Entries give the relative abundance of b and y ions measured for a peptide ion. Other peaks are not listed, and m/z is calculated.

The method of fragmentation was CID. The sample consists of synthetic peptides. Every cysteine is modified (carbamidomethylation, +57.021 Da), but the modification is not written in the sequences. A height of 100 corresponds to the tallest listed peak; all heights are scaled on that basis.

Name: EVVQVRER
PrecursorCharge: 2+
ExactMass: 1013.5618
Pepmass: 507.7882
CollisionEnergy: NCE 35
moz: [175.119,229.118,280.169,304.162,328.187,344.198,356.211,393.733,443.267,456.245,460.263,555.314,559.331,687.390,711.415,786.458,840.457,885.526]
ab: [40,12,1,10,2,9,1,31,100,9,9,2,7,14,13,29,80,11]
assignment: ["y1","b2","y4++","y2","b3","y5++","b6++","y6++","y7++","b4","y3","b5","y4","y5","b6","y6","b7","y7"]

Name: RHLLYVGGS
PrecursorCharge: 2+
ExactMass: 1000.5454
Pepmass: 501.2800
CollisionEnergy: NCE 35
moz: [163.071,220.093,260.671,294.167,319.161,342.203,391.737,407.251,420.248,423.229,448.759,482.225,520.335,595.309,683.399,708.393,782.467,839.489,845.452,896.510]
ab: [4,10,1,12,30,18,34,20,65,1,100,44,64,14,83,9,97,17,1,5]
assignment: ["y2","y3","b4++","b2","y4","b5++","b6++","b3","b7++","y8++","b8++","y5","b4","y6","b5","y7","b6","b7","y8","b8"]

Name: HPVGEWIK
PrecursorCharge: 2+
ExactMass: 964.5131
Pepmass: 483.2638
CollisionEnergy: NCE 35
moz: [147.113,196.108,235.119,260.197,260.629,288.163,334.187,353.669,366.208,391.209,410.211,414.734,446.276,520.251,575.319,632.340,706.331,731.409,819.415,828.461]
ab: [4,4,30,2,2,1,1,1,1,1,1,100,9,4,1,19,7,32,13,62]
assignment: ["y1","b4++","b2","y2","b5++","y4++","b3","b6++","y6++","b4","b7++","y7++","y3","b5","y4","y5","b6","y6","b7","y7"]

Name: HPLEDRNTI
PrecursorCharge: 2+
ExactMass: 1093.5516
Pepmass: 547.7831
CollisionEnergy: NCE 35
moz: [233.150,235.119,239.126,347.193,348.203,374.185,374.690,430.727,431.712,477.246,479.254,482.236,503.294,592.273,618.321,747.363,748.374,860.447,862.417,957.500,963.464]
ab: [1,34,1,1,1,1,1,1,2,2,100,15,7,3,6,19,7,45,1,26,1]
assignment: ["y2","b2","b4++","y3","b3","y6++","b6++","y7++","b7++","b4","y8++","b8++","y4","b5","y5","y6","b6","y7","b7","y8","b8"]

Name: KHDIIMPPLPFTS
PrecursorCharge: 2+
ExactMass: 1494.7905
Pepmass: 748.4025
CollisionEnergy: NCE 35
moz: [266.161,354.166,381.188,418.228,451.219,466.755,494.272,523.297,564.303,571.823,607.356,645.357,661.356,684.355,695.881,738.397,758.408,835.449,889.449,932.502,1002.533,1045.586,1115.617,1142.639,1230.644,1289.708,1367.703,1390.755]
ab: [1,1,1,1,25,1,3,1,1,5,17,16,3,1,46,78,100,3,17,1,4,66,1,1,1,2,1,1]
assignment: ["b2","y3","b3","b7++","y4","b8++","b4","b9++","y5","b10++","b5","b11++","y6","y12++","b12++","b6","y7","b7","y8","b8","y9","b9","y10","b10","y11","b11","y12","b12"]

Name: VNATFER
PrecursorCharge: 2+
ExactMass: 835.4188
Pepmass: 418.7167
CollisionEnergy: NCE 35
moz: [175.119,214.119,285.156,304.162,312.161,369.182,386.203,451.230,533.272,552.278,623.315,662.314,737.358]
ab: [8,41,19,6,1,21,18,52,1,39,100,2,14]
assignment: ["y1","b2","b3","y2","y5++","y6++","b4","y3","b5","y4","y5","b6","y6"]

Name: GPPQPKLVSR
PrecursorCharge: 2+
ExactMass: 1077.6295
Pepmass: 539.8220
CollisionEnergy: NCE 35
moz: [155.081,175.119,252.134,262.151,303.174,350.229,361.219,380.193,409.250,414.259,462.785,474.303,477.246,511.311,602.398,605.341,699.451,718.425,817.493,827.510,904.525,924.562,1021.615]
ab: [2,2,5,4,1,1,5,21,1,1,36,9,1,30,3,2,100,4,6,37,4,75,1]
assignment: ["b2","y1","b3","y2","b6++","y6++","y3","b4","b8++","y7++","y8++","y4","b5","y9++","y5","b6","y6","b7","b8","y7","b9","y8","y9"]

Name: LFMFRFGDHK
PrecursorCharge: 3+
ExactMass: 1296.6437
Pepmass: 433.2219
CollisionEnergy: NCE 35
moz: [142.589,147.113,200.103,261.160,284.172,302.148,348.189,380.198,392.200,399.199,421.723,450.233,453.733,456.220,507.747,519.253,539.269,576.276,592.787,603.289,695.370,759.390,842.438,899.460,906.458,1014.487]
ab: [1,1,1,16,7,1,1,1,1,1,4,1,5,1,4,100,1,2,14,1,1,1,1,1,1,1]
assignment: ["y2++","y1","y3++","b2","y2","y5++","b5++","y6++","b3","y3","b6++","b7++","y7++","y4","b8++","y8++","b4","b9++","y9++","y5","b5","y6","b6","b7","y7","b8"]

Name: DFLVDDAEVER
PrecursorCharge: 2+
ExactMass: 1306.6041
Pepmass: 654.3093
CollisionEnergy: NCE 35
moz: [263.103,302.158,304.162,376.187,403.230,417.185,466.720,475.255,523.262,532.273,590.282,596.796,603.310,705.309,718.337,776.346,833.364,905.389,932.432,1004.457,1045.516,1133.500]
ab: [27,1,7,50,12,1,1,35,19,10,8,2,10,4,14,5,100,7,61,6,19,4]
assignment: ["b2","y5++","y2","b3","y3","y7++","y8++","b4","y9++","y4","b5","y10++","y5","b6","y6","b7","y7","b8","y8","b9","y9","b10"]

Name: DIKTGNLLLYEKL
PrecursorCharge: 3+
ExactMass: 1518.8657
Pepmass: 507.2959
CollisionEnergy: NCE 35
moz: [179.110,195.123,229.118,258.145,260.197,276.655,315.166,333.197,357.213,371.708,389.239,389.739,428.250,446.281,458.261,484.792,515.282,552.303,566.324,582.337,629.325,630.845,646.385,665.387,694.893,702.927,742.409,778.471,855.493,891.555,968.578,1005.598,1131.641,1163.667,1260.683]
ab: [1,1,15,1,10,2,1,29,11,15,17,17,80,3,3,57,1,76,10,13,5,6,23,90,100,1,41,5,22,1,2,1,1,1,2]
assignment: ["b3++","y3++","b2","b5++","y2","y4++","b6++","y5++","b3","b7++","y3","y6++","b8++","y7++","b4","b9++","b5","y4","b10++","y10++","b6","b11++","y11++","y5","b12++","y12++","b7","y6","b8","y7","b9","y8","b10","y10","b11"]

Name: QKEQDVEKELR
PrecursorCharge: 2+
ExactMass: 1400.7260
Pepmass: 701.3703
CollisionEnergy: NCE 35
moz: [257.161,288.203,337.695,386.203,387.229,417.246,429.204,508.772,514.262,545.341,557.772,573.293,614.314,629.289,637.341,674.383,728.357,773.452,857.400,888.479,985.495,1016.537,1114.537,1145.580,1227.622]
ab: [1,100,1,12,2,20,2,8,6,62,2,28,4,15,17,58,5,73,16,42,4,46,24,76,12]
assignment: ["b2","y2","y5++","b3","y6++","y3","b7++","y8++","b4","y4","b9++","y9++","b10++","b5","y10++","y5","b6","y6","b7","y7","b8","y8","b9","y9","b10"]

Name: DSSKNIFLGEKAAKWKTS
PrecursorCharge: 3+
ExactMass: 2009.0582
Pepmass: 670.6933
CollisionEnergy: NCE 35
moz: [203.066,207.098,261.140,290.098,323.164,325.187,335.193,396.224,396.698,418.193,453.240,460.272,521.272,524.793,532.236,546.272,553.304,609.846,610.320,645.320,645.838,649.367,681.357,683.380,720.404,739.922,745.404,791.441,792.389,796.943,838.444,860.991,902.491,904.507,905.473,919.536,953.015,962.494,1048.579,1091.537,1105.600,1218.684,1219.632,1290.669,1361.706,1365.753,1478.837,1489.801,1592.880]
ab: [3,5,9,4,2,3,10,13,13,6,6,22,20,9,17,7,10,35,23,39,39,40,13,27,33,36,44,51,42,100,44,32,78,46,45,14,12,10,4,16,9,2,5,1,1,1,1,1,1]
assignment: ["b2","y2","y4++","b3","b6++","y5++","y3","y7++","b7++","b4","b8++","y8++","y4","y9++","b5","b10++","y10++","y11++","b11++","b6","b12++","y5","b13++","y12++","y6","y13++","b14++","y7","b7","y14++","b15++","y15++","b16++","y16++","b8","y8","b17++","b9","y9","b10","y10","y11","b11","b12","b13","y12","y13","b14","y14"]

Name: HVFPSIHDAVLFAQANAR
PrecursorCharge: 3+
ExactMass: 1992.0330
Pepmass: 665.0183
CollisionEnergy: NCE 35
moz: [237.135,246.156,280.151,315.670,341.190,360.199,384.203,389.204,409.719,431.236,445.746,467.233,481.256,495.280,502.751,530.799,552.285,559.295,568.288,588.312,608.827,630.332,656.841,681.372,682.362,713.383,717.880,756.900,777.400,781.909,805.426,817.428,818.431,874.449,878.960,890.484,909.968,928.494,933.458,989.553,1004.495,1060.590,1103.563,1175.617,1216.647,1312.676,1363.716,1425.760,1434.753,1512.792,1609.844]
ab: [7,1,1,1,1,7,3,1,6,13,1,17,1,1,59,1,100,25,1,1,77,32,3,4,38,1,35,1,59,19,11,10,11,7,61,41,7,10,1,10,1,5,4,5,3,1,1,1,1,1,1]
assignment: ["b2","y2","y5++","y6++","b6++","y3","b3","y7++","b7++","y4","y8++","b8++","b4","y9++","b9++","y10++","b10++","y5","b5","y11++","b11++","y6","y12++","b6","b12++","y13++","b13++","y14++","y7","b14++","y15++","b15++","b7","b16++","y16++","y8","b17++","y17++","b8","y9","b9","y10","b10","y11","b11","y12","b12","y13","b13","y14","y15"]

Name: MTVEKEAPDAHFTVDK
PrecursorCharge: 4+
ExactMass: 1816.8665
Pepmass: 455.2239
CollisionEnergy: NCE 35
moz: [147.113,181.108,233.095,249.466,262.140,273.145,295.154,305.166,311.487,332.164,343.838,359.676,361.208,367.517,373.695,395.194,403.857,409.214,443.721,461.206,462.256,466.727,486.562,501.234,515.254,519.585,550.772,589.301,605.282,609.324,615.293,679.341,718.344,729.340,743.862,746.383,778.874,789.381,793.396,817.420,836.388,932.447,1001.461,1029.500,1072.498,1100.537,1229.580]
ab: [4,1,20,2,3,1,1,3,2,2,36,3,5,4,7,22,3,100,64,4,5,4,3,20,45,2,19,4,5,14,11,7,2,2,7,2,1,11,1,1,1,1,1,1,1,1,1]
assignment: ["y1","y3++","b2","y6+++","y2","y7+++","b5++","y5++","y8+++","b3","y9+++","b6++","y3","y10+++","y6++","b7++","b11+++","y7++","b8++","b4","y4","y8++","b13+++","b9++","y9++","b14+++","y10++","b5","b11++","y5","y11++","y12++","b6","b13++","y13++","y6","b14++","b7","y14++","y7","b15++","y8","b9","y9","b10","y10","y11"]